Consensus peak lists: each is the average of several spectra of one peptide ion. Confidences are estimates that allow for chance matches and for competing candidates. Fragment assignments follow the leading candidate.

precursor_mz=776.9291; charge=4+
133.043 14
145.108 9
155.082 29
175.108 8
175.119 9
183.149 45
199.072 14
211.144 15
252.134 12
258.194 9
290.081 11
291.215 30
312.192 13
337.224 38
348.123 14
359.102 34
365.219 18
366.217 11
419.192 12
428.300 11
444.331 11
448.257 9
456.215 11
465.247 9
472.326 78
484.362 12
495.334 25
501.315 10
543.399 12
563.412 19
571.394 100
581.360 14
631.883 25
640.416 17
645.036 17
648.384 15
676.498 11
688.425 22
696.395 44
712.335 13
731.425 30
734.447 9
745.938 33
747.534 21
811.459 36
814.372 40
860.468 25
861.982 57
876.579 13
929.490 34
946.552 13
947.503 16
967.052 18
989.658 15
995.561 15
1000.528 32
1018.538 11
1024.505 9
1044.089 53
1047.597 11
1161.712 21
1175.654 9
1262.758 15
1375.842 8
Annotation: 133.043 [immonium C(cam)], 145.108 [cleaved tag], 155.082 [int PG], 183.149 [int PI-28], 211.144 [int PI], 252.134 [int PGP], 258.194 [b1], 290.081 [int C(cam)E], 291.215 [y1], 312.192 [int PIT], 348.123 [int TMD], 365.219 [int PGPI], 444.331 [a3], 472.326 [b3], 495.334 [y6^2+], 543.399 [a4], 563.412 [y2], 571.394 [b4], 581.360 [y8^2+], 631.883 [y9^2+], 645.036 [y15^3+], 676.498 [y3], 688.425 [y10^2+], 696.395 [y17^3+], 731.425 [b5], 745.938 [y11^2+], 747.534 [y4], 811.459 [y12^2+], 860.468 [b6], 861.982 [y13^2+], 876.579 [y5], 929.490 [b7-18], 947.503 [b7], 967.052 [y15^2+], 989.658 [y6], 995.561 [y16^2+], 1000.528 [b8-18], 1018.538 [b8], 1044.089 [y17^2+], 1161.712 [y8], 1262.758 [y9], 1375.842 [y10]
Ranking:
- (itraq4)-LTLVC(cam)ESAPGPITMDLTGDLEALK(itraq4)K(itraq4) [confident]
Calculated mass: 3103.6874 Da
Order not shown by the fragments: T2-L3, P11-I12, G18-D19

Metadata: The sample material stems from Plasmodium falciparum. Fragmentation method: HCD.